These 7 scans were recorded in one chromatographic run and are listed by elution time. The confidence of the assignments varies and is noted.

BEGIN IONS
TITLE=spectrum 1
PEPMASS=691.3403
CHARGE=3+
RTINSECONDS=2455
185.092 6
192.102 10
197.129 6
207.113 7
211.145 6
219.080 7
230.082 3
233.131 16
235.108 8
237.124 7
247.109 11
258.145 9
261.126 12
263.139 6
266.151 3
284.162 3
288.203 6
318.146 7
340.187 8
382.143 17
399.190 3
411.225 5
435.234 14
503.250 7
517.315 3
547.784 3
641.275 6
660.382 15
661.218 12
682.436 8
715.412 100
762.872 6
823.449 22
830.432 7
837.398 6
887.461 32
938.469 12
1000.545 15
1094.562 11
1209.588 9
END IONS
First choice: YTSPVSDLDGVDYPKPYR
Est. probability: 0.90
Bonds covered: 7 of 17
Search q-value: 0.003
Cleavage: one end was not made by the enzyme
Labelled peaks: a2 = 237.124, b2-H2O = 247.109, internal-SPV-H2O = 266.151, internal-SPV = 284.162, internal-PVSD = 399.190, y3 = 435.234, y9++ = 547.784, y5 = 660.382, y13++ = 762.872, y6 = 823.449, y7 = 938.469, y9 = 1094.562, y10 = 1209.588

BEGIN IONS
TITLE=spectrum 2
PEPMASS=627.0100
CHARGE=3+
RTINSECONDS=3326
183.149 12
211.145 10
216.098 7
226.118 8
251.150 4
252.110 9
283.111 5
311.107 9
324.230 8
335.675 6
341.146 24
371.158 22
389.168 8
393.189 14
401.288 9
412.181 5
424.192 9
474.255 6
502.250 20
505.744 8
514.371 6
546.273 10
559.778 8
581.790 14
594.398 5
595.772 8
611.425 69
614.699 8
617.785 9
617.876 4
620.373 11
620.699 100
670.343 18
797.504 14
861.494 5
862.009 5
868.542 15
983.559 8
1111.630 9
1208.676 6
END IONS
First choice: HNHLPAPGADAWPILIR with an M+1 precursor
Est. probability: 0.99
Bonds covered: 11 of 16
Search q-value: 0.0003
Labelled peaks: internal-LP-CO = 183.149, internal-LP = 211.145, internal-APG = 226.118, internal-HL = 251.150, b2 = 252.110, internal-PIL = 324.230, b6++ = 335.675, internal-PGAD = 341.146, b3-H2O = 371.158, b3 = 389.168, y3 = 401.288, internal-PGADA = 412.181, a4 = 474.255, b4 = 502.250, b10++ = 505.744, y4 = 514.371, y5-NH3 = 594.398, y5 = 611.425, b6 = 670.343, y6 = 797.504, y7 = 868.542, y8 = 983.559, y10 = 1111.630, y11 = 1208.676

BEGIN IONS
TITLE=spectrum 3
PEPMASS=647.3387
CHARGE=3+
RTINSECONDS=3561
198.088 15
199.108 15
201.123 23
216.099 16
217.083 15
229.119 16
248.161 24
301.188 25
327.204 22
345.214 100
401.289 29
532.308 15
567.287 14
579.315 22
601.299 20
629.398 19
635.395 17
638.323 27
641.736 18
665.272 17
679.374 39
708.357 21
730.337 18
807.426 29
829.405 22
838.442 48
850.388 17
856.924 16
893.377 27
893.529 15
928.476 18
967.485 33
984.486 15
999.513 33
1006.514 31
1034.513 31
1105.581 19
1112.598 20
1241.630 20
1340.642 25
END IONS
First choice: VKDDLQELAVVESFPTK and a sodium ion in place of a proton (+21.982 Da), position not fixed by the fragments
Est. probability: 0.90
Labelled peaks: y2 = 248.161, y3-H2O = 327.204, y3 = 345.214, y5 = 579.315, y6 = 730.337, y7 = 829.405, y15++ = 856.924, y8 = 928.476, y9 = 999.513, y10 = 1112.598, y11 = 1241.630

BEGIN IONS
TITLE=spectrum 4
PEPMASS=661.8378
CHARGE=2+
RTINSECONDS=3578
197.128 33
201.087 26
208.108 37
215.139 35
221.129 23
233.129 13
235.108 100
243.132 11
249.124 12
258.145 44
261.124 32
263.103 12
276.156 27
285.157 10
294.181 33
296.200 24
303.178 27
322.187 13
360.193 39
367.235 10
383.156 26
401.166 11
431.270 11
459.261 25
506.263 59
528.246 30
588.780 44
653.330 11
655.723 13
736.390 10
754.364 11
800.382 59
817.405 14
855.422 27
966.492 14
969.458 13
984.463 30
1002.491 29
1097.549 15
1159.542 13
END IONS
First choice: QPLELVDMVEK plus a sodium ion in place of a proton (+21.982 Da), site not determined
Est. probability: 0.90
Labelled peaks: b2-H2O = 208.108, y2-H2O = 258.145, y2 = 276.156, y4 = 506.263, b7-NH3 = 800.382, b7 = 817.405, y7 = 855.422, y8 = 984.463, y9 = 1097.549

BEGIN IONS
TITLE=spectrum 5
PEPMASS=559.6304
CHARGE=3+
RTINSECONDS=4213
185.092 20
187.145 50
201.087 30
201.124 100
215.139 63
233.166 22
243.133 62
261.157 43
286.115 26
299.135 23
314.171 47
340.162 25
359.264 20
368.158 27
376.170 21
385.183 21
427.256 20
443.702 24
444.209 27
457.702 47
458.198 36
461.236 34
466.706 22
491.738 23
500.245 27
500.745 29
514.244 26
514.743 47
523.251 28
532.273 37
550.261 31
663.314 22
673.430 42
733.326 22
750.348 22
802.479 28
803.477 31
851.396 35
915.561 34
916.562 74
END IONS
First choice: NGGGVILTITSMAAENK with an M+1 precursor
Est. probability: 0.99
Bonds covered: 8 of 16
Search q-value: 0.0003
Labelled peaks: y2 = 261.157, b4 = 286.115, b5-NH3 = 368.158, b5 = 385.183, y4-NH3 = 444.209, y4 = 461.236, y5 = 532.273, y6 = 663.314, y7-NH3 = 733.326, y7 = 750.348, y8 = 851.396

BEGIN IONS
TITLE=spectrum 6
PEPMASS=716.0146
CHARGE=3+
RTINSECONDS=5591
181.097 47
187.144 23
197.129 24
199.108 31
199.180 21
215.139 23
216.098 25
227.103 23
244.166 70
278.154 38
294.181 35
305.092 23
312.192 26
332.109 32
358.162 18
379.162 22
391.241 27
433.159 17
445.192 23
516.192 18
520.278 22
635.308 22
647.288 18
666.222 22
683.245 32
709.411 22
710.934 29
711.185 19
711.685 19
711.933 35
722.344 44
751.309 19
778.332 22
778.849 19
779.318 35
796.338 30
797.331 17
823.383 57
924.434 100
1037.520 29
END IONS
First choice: SGC(cam)TNYLPTLITTSDELMK with an M+2 precursor
Est. probability: 0.99
Bonds covered: 11 of 18
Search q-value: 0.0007
Labelled peaks: internal-PT-H2O = 181.097, internal-TL-CO = 187.144, internal-TL-H2O = 197.129, internal-PT = 199.108, internal-TL = 215.139, internal-TN = 216.098, y2 = 278.154, internal-LPT-H2O = 294.181, b3 = 305.092, internal-LPT = 312.192, internal-SDE = 332.109, internal-DEL = 358.162, internal-TNY = 379.162, y3 = 391.241, internal-TSDE = 433.159, internal-SDEL = 445.192, y4 = 520.278, y5 = 635.308, b6-NH3 = 666.222, b6 = 683.245, y6 = 722.344, b7 = 796.338, y7 = 823.383, y8 = 924.434, y9 = 1037.520

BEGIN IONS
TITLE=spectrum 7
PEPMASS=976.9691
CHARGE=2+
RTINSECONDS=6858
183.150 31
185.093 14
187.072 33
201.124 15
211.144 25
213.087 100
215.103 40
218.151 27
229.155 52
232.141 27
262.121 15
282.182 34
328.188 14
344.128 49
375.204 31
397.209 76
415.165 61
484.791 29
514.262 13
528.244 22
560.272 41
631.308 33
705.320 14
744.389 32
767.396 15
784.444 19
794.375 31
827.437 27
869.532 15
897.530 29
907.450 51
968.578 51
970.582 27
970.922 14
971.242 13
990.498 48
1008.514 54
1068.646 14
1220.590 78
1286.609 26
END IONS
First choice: YPLADYALTPDMAIVDAN
Est. probability: 0.75
Labelled peaks: y2-NH3 = 187.072, internal-PLA = 282.182, internal-IVD = 328.188, internal-PDM = 344.128, internal-PLAD = 397.209, internal-PDMA = 415.165, b5 = 560.272, internal-PLADYA = 631.308, b6-H2O = 705.320, b7 = 794.375, b8 = 907.450, b9-H2O = 990.498, b9 = 1008.514, b11 = 1220.590

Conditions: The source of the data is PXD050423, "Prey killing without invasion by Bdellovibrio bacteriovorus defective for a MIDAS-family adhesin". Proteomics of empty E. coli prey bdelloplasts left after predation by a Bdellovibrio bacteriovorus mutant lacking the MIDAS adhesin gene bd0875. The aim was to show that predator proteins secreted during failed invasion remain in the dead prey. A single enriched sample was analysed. Recorded for this sample: organism: Escherichia coli prey with Bdellovibrio bacteriovorus predator; strain: B. bacteriovorus HD100 Δbd0875 on E. coli S17-1; material: empty bdelloplasts enriched by Percoll gradient; genotype: predator deletion of bd0875 (MIDAS adhesin). Digestion: trypsin. Spectra were recorded on Q Exactive using HCD fragmentation.